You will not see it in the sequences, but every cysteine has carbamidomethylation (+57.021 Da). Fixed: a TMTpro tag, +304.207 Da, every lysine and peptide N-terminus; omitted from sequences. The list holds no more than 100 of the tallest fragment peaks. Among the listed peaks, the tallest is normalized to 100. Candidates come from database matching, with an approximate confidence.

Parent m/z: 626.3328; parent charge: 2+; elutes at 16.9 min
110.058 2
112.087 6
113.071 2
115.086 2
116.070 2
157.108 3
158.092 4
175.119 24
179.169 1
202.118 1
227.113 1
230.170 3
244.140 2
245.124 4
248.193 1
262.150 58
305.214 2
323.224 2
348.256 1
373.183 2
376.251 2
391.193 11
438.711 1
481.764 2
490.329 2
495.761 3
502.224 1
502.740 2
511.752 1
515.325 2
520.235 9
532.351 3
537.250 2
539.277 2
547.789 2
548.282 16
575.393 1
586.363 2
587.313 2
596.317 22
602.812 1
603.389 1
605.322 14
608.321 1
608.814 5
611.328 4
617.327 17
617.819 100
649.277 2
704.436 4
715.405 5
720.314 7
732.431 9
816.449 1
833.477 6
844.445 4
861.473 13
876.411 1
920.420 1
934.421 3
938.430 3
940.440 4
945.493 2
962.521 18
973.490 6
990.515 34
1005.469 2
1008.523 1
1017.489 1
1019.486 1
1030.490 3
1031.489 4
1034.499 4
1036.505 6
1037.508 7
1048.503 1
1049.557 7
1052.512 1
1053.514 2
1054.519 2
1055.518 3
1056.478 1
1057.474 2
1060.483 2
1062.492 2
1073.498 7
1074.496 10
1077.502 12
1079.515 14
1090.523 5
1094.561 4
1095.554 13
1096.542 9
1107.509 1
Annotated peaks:
112.087 → immonium R-NH3
157.108 → y1-H2O
158.092 → y1-NH3
175.119 → y1
244.140 → y2-H2O
245.124 → y2-NH3
262.150 → y2
305.214 → intact tag
348.256 → a1
373.183 → y3-H2O
376.251 → b1
391.193 → y3
438.711 → y7²⁺
495.761 → b6²⁺
502.224 → y4-H2O
515.325 → b2-NH3
520.235 → y4
532.351 → b2
539.277 → b7²⁺
575.393 → a3
586.363 → b3-NH3
603.389 → b3
617.327 → p-H2O²⁺
617.819 → p-NH3²⁺
649.277 → y5
704.436 → a4
715.405 → b4-NH3
720.314 → y6
732.431 → b4
833.477 → a5
844.445 → b5-NH3
861.473 → b5
876.411 → y7
962.521 → a6
973.490 → b6-NH3
990.515 → b6
Best hit: ARAEEESR
Confidence in the match: 99%
Mods: only the fixed ones; Molecular formula: C44[13C]7H87N15[15N]2O19; Intensity explained: 61%; Bond coverage: 7 of 7; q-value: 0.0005; Protein: Plectin (PLEC, Q15149); Residues: 1909-1916; Neutral mass: 1250.651 Da

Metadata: In terms of species, the sample is from Homo sapiens. Proteins were proteolysed with trypsin. Instrument: Orbitrap Exploris 480; fragmentation: HCD.